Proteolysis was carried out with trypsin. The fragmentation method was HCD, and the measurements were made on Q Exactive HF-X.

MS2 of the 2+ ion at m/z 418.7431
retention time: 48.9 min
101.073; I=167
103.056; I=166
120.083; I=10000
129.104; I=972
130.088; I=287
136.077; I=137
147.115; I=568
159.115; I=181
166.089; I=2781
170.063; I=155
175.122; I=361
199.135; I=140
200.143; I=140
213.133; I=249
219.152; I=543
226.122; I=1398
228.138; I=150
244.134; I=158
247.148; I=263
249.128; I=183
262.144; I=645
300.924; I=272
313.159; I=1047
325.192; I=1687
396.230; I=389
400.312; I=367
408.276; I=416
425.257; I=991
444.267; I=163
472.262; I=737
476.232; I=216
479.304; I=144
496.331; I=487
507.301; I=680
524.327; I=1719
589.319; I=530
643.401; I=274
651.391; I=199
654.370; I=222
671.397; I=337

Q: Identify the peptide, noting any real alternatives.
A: KAPQVFF
Chance of being right: 85%
Runners-up: something else (15%)

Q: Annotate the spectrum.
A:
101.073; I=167 immonium Q
103.056; I=166 ?
120.083; I=10000 immonium F
129.104; I=972 ?
130.088; I=287 ?
136.077; I=137 ?
147.115; I=568 ?
159.115; I=181 ?
166.089; I=2781 y_1
170.063; I=155 ?
175.122; I=361 ?
199.135; I=140 ?
200.143; I=140 b_2
213.133; I=249 b_4^2+
219.152; I=543 int(VF-CO)
226.122; I=1398 int(PQ)
228.138; I=150 int(QV)
244.134; I=158 ?
247.148; I=263 int(VF)
249.128; I=183 ?
262.144; I=645 ?
300.924; I=272 ?
313.159; I=1047 y_2
325.192; I=1687 int(PQV)
396.230; I=389 int(APQV)
400.312; I=367 ?
408.276; I=416 ?
425.257; I=991 b_4
444.267; I=163 ?
472.262; I=737 int(PQVF)
476.232; I=216 ?
479.304; I=144 ?
496.331; I=487 a_5
507.301; I=680 b_5-NH3
524.327; I=1719 b_5
589.319; I=530 ?
643.401; I=274 a_6
651.391; I=199 ?
654.370; I=222 b_6-NH3
671.397; I=337 b_6

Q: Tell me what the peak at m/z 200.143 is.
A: m/z 200.143, ion b_2, the first 2 residues (KA), charge 1+.

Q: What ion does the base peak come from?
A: m/z 120.083 is identified as immonium F, representing the immonium ion of phenylalanine.

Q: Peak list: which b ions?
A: b2, b4, b5 and b6.